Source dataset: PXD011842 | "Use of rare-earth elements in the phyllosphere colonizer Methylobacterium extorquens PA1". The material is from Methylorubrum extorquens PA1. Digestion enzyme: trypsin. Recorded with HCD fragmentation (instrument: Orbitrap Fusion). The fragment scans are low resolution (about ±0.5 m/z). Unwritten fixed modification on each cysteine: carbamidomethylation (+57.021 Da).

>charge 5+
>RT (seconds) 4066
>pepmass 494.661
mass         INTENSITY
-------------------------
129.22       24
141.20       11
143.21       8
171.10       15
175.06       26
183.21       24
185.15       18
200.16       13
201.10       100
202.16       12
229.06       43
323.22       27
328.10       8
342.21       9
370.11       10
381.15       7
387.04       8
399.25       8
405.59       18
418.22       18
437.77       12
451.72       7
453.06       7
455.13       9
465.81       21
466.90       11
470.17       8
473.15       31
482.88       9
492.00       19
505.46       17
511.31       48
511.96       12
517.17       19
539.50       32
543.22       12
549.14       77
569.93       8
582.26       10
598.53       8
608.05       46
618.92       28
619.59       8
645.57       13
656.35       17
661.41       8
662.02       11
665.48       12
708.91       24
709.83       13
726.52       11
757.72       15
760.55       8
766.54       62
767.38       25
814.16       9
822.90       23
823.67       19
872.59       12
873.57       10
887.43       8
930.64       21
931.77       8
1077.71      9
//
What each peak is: {"y(1) +R": 175.06, "y(3) +KD": 418.22, "y(4) +V": 517.17, "y(5)²⁺ +K": 323.22, "y(6) +D": 760.55, "y(8) +GL": 930.64, "y(8)²⁺": 465.81, "y(9)²⁺ +F": 539.50, "y(10)²⁺ +H": 608.05, "y(11)²⁺ +D": 665.48, "y(12)²⁺ +S": 708.91, "y(12)³⁺": 473.15, "y(13)²⁺ +D": 766.54, "y(13)³⁺": 511.31, "y(14)²⁺ +L": 822.90, "y(14)³⁺": 549.14, "y(15)²⁺ +V": 872.59, "y(15)³⁺": 582.26, "b(2) +DL": 229.06, "b(3) +L": 342.21, "b(4) +G": 399.25, "b(5) +A": 470.17, "b(4)-H2O": 381.15, "a(2)": 201.10, "y(8) iso1": 931.77}
Possible peptides:
1) DLLGAQQVLDSDHFGLDKVKDR (firm)
Mods: none
Elemental formula: C107H173N31O36
Bond coverage: 17 of 21